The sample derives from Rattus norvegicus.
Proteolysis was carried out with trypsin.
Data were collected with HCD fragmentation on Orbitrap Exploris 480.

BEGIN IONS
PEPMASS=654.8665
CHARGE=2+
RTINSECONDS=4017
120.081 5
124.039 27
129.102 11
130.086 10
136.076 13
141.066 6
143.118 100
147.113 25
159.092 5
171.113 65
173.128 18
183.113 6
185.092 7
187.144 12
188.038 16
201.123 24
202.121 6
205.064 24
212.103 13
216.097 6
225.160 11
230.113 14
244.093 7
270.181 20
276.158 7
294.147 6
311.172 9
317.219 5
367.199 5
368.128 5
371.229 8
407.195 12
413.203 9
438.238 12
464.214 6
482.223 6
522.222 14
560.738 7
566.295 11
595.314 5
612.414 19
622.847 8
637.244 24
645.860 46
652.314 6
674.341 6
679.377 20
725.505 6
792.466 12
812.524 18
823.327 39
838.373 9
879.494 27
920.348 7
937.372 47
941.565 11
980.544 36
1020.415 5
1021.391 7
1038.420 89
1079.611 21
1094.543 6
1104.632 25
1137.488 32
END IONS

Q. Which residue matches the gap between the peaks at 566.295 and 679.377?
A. With a residue mass of 113.084, leucine or isoleucine (L/I) matches the gap of 113.082.

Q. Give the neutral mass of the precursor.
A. The neutral mass is 1307.718 Da, from (m/z − 1.00728) × 2.

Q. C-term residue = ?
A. K, that is, lysine.

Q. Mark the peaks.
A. 147.113 -> y1 +K; 367.199 -> y3 +GY; 438.238 -> y4 +A; 566.295 -> y5 +Q; 679.377 -> y6 +L; 792.466 -> y7 +L; 879.494 -> y8 +S; 980.544 -> y9 +T; 1079.611 -> y10 +V; 230.113 -> b2 +QT; 129.102 -> y1-H2O; 130.086 -> y1-NH3; 212.103 -> b2-H2O; 311.172 -> b3-H2O; 413.203 -> b4-NH3; 202.121 -> a2; 645.860 -> precursor-H2O 2+; 136.076 -> imm(Y)

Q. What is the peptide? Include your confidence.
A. QTVTSLLQAGYK
How sure: almost certain, 99%